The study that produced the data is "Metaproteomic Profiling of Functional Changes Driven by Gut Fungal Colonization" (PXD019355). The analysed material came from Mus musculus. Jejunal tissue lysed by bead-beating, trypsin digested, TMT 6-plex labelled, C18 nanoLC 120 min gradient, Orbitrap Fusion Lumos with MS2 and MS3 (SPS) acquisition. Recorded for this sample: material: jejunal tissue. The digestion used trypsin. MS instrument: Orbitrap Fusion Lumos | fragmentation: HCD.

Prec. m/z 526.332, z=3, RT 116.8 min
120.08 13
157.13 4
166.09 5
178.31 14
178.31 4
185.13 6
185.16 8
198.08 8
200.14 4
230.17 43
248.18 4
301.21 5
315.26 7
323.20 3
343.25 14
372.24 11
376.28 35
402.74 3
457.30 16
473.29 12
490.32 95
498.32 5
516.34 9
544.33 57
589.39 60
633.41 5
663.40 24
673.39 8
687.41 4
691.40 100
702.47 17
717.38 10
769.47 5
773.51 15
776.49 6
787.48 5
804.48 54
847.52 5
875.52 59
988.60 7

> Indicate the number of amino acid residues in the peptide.
Length: 10 residues.

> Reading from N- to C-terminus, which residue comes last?
It is lysine (K).

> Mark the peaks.
- 120.08: imm F
- 157.13: IA-CO internal
- 185.13: IA internal
- 230.17: whole tag
- 315.26: a1
- 343.25: b1
- 376.28: y1
- 457.30: b2
- 473.29: y2-NH3
- 490.32: y2
- 516.34: a3
- 544.33: b3
- 589.39: y3
- 663.40: a4
- 673.39: b4-H2O
- 691.40: b4
- 702.47: y4
- 773.51: y5
- 776.49: a5
- 804.48: b5
- 847.52: a6
- 875.52: b6
- 988.60: b7

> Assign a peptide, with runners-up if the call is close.
(+229.16)-LNSFIALVNK(+229.16), 99%

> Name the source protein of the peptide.
Cytochrome P450 2D26 (Cyp2d26, Q8CIM7), residues 247 to 256.